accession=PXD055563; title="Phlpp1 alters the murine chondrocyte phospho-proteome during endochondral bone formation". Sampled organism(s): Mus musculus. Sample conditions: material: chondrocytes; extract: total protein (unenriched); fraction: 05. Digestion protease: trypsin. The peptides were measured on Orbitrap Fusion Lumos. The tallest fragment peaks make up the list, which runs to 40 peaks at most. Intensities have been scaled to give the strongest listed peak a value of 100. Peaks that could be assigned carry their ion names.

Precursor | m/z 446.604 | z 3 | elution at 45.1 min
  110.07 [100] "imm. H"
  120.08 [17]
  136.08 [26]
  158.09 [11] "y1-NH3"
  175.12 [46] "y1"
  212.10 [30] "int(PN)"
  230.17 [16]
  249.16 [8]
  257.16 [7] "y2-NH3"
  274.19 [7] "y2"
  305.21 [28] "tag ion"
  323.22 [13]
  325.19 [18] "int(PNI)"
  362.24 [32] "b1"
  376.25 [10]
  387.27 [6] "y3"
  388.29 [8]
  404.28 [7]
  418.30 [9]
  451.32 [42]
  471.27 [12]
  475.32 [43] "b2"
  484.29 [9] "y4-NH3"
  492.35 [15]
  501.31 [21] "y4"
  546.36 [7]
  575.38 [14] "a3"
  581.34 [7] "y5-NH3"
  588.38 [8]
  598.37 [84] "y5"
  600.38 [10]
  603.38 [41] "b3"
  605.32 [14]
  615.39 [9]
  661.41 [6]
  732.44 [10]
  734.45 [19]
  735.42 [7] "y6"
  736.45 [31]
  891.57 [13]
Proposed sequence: (tmtpro)-GLQHPNIVR (very strong)
Chemical formula: C53[13C]7H101N17[15N]2O15; Backbone bonds with an ion: 8 of 8; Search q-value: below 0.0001; Measured neutral mass: 1336.790 Da; Stretches of unproven order: none